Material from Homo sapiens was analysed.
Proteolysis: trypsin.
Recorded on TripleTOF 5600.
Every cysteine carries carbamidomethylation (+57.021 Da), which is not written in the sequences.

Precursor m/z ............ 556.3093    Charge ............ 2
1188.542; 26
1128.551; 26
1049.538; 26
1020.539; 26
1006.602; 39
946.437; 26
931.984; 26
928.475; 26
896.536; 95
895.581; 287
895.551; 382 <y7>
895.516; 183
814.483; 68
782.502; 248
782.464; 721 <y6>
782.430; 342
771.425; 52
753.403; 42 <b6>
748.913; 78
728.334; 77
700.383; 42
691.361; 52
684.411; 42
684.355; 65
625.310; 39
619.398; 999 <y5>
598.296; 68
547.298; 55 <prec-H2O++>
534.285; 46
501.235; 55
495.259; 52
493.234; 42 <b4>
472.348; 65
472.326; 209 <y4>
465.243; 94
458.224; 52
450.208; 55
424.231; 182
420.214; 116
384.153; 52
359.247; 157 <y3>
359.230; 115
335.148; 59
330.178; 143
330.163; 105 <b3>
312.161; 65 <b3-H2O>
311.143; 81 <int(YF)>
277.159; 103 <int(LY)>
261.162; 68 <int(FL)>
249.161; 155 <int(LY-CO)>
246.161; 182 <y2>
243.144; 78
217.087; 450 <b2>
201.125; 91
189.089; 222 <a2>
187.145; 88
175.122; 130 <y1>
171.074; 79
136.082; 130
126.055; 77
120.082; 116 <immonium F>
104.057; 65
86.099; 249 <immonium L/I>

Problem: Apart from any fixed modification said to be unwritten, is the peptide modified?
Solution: No, there is none to report.

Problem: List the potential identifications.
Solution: SELYFLIAR
Certainty: confident